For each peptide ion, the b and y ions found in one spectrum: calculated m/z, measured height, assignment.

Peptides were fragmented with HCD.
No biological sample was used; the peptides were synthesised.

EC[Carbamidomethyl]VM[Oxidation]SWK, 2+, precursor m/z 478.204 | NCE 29
147.113	466	y1
290.081	155	b2
333.192	266	y2
333.668	133	y5^2+
413.683	122	y6^2+
420.224	799	y3
567.260	999	y4
666.328	899	y5
826.359	89	y6

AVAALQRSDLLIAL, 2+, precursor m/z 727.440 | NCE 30
132.102	140	y1
171.113	120	b2
203.139	350	y2
242.150	140	b3
313.187	80	b4
316.223	70	y3
426.271	60	b5
456.749	190	b9^2+
513.291	260	b10^2+
569.833	110	b11^2+
626.375	20	b12^2+
710.431	30	b7
797.463	10	b8
900.551	20	y8
912.490	310	b9
1025.574	589	b10
1028.610	40	y9
1138.658	999	b11
1141.694	30	y10
1212.731	20	y11
1251.742	180	b12
1283.768	20	y12
1322.779	30	b13

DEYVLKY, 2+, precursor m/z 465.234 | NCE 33
182.081	529	y1
245.077	899	b2
310.176	999	y2
408.140	330	b3
423.260	480	y3
507.209	60	b4
522.329	280	y4
685.392	320	y5

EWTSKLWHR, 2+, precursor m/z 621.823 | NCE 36
175.119	929	y1
312.178	240	y2
316.129	210	b2
370.222	70	y5^2+
413.738	90	y6^2+
464.262	180	y7^2+
498.257	579	y3
557.301	110	y8^2+
611.341	809	y4
739.436	280	y5
826.468	669	y6
927.516	999	y7

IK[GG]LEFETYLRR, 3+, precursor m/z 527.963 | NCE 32
175.119	60	y1
354.711	60	y5^2+
356.229	40	b2
469.313	10	b3
492.767	90	y7^2+
557.288	140	y8^2+
613.830	999	y9^2+
708.415	10	y5
734.899	569	y10^2+

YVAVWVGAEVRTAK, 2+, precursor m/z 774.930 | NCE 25
147.113	20	y1
263.139	20	b2
334.176	60	b3
433.245	30	b4
558.812	20	y10^2+
574.367	10	y5
608.346	20	y11^2+
619.324	30	b5
643.864	50	y12^2+
693.399	10	y13^2+
718.392	30	b6
775.414	999	b7
831.468	120	y8
930.537	60	y9
1116.616	90	y10
1215.684	20	y11
1286.722	30	y12
1402.748	10	b13

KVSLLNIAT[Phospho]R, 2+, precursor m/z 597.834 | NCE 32
175.119	478	y1
228.171	608	b2
315.203	261	b3
427.170	87	y3
428.287	261	b4
540.254	130	y4
541.371	261	b5
654.297	217	y5
655.414	130	b6
767.381	304	y6
839.535	217	b8
880.465	261	y7
967.497	999	y8
1066.566	261	y9

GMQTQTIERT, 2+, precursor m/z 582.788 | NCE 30
120.066	90	y1
189.069	280	b2
276.167	300	y2
317.128	280	b3
374.203	10	y6^2+
405.209	470	y3
418.175	180	b4
424.727	20	y7^2+
488.757	80	y8^2+
518.293	390	y4
546.234	20	b5
554.277	20	y9^2+
619.341	769	y5
647.282	20	b6
747.400	529	y6
848.447	999	y7
976.506	310	y8
1045.510	20	b9

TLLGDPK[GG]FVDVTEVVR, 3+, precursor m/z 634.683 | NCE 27
175.119	40	y1
215.139	460	b2
274.187	30	y2
302.177	10	y5^2+
328.223	50	b3
373.256	50	y3
385.245	10	b4
500.271	70	b5
502.298	80	y4
532.293	10	y9^2+
600.817	20	b10^2+
603.346	220	y5
653.362	10	y10^2+
701.888	999	y11^2+
759.402	90	y12^2+
787.912	170	y13^2+
817.441	360	y7
844.454	609	y14^2+
900.996	10	y15^2+
916.510	170	y8
1063.578	160	y9
1200.626	20	b10

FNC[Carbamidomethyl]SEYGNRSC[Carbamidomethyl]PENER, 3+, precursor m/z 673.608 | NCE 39
175.119	789	y1
262.119	539	b2
304.162	90	y2
322.654	40	y5^2+
418.204	390	y3
422.149	70	b3
524.235	80	y8^2+
547.247	110	y4
581.257	100	y9^2+
609.768	529	y10^2+
644.300	789	y5
691.299	999	y11^2+
755.821	410	y12^2+
799.337	709	y13^2+
804.331	220	y6
879.352	589	y14^2+
891.362	460	y7
936.373	300	y15^2+